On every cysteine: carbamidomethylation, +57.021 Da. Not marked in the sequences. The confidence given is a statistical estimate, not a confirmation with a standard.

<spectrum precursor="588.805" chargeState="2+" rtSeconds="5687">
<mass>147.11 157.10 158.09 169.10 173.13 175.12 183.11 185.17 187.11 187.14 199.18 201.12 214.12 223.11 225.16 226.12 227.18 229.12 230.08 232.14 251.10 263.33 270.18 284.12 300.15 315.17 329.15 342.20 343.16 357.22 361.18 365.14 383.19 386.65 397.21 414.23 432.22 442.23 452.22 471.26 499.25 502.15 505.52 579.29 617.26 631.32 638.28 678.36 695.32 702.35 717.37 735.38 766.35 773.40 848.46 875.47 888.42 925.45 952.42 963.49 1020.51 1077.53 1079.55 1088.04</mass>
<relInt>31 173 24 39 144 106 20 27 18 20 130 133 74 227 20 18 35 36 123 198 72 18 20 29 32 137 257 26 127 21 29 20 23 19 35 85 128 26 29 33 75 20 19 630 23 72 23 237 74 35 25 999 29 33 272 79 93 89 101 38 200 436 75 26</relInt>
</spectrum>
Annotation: b2 157.10, y1-NH3 158.09, y1 175.12, internal-DL-CO 201.12, b3 214.12, internal-DL 229.12, internal-GGD 230.08, y2 232.14, internal-LGV 270.18, b4 329.15, internal-GGDL 343.16, y3 361.18, a5 414.23, y4 432.22, b5 442.23, a6 471.26, b6 499.25, y5 579.29, y6 678.36, y7-H2O 717.37, y7 735.38, y8 848.46, y9 963.49, y10 1020.51, y11 1077.53
Likeliest peptide: VGGDLGVFAEGR (very strong)
Modifications: none; Share of listed intensity explained: 69%; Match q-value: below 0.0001; Source protein: peptidylprolyl isomerase (B9G79_17020, A0A1Z3NCE1); Residues: 44-55; Species: Bdellovibrio bacteriovorus; Observed mass: 1175.595 Da; Order not shown by the fragments: none

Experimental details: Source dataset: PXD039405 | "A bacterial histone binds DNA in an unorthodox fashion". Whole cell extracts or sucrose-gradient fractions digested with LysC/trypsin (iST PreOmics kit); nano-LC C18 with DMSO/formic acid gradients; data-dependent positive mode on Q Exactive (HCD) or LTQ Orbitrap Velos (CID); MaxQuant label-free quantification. Conditions of this sample: organism: Bdellovibrio bacteriovorus; material: cells; extract: whole cell extract; method: Q Exactive, HCD, 120 min gradient. Digested with trypsin. Acquired with HCD fragmentation.